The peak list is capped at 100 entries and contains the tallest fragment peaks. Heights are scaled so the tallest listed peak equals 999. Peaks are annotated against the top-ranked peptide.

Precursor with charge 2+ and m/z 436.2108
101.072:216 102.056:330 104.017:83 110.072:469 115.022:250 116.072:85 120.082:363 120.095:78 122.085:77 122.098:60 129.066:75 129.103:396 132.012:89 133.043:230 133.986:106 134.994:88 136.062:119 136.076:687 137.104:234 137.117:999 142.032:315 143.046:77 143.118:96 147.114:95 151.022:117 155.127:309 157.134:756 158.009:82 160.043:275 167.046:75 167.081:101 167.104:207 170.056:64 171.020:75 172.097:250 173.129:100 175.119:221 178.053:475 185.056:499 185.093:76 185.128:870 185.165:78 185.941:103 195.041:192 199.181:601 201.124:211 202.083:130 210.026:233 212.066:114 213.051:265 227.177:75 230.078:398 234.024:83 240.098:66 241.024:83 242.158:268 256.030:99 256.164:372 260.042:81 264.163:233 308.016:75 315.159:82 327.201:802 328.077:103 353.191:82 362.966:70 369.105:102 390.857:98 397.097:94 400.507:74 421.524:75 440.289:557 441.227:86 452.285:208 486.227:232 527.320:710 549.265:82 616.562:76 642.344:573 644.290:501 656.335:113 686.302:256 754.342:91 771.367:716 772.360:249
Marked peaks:
- y(1) +R(+10.01), 185.128
- y(2) +A, 256.164
- y(3) +A, 327.201
- y(4) +L, 440.289
- y(5) +S, 527.320
- y(5)++, 264.163
- y(6) +D, 642.344
- b(2) +DN, 230.078
- b(2)-H2O, 212.066
- b(2)-NH3, 213.051
- b(3)-NH3, 328.077
- a(2), 202.083
What it could be: {"DNDSLAAR(+10.01)": 0.99}
Modified residues: a heavy SILAC label on R8
Theoretical neutral mass: 870.4071 Da
Intensity explained: 26%
Bonds covered: 6 of 7
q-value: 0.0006
Source protein: Delta-1-pyrroline-5-carboxylate synthase (ALDH18A1, P54886)
Position in protein: 245-252

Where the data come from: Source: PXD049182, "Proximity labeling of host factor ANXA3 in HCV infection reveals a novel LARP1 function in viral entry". Sample details: organism: Homo sapiens; hepatitis C virus; strain: Huh7.5; material: cell lysate streptavidin pull-down; extract: biotinylated proteins, streptavidin enrichment, in-gel trypsin digest. Peptides were produced with trypsin as the protease. Note that the data were acquired on Q Exactive with HCD fragmentation.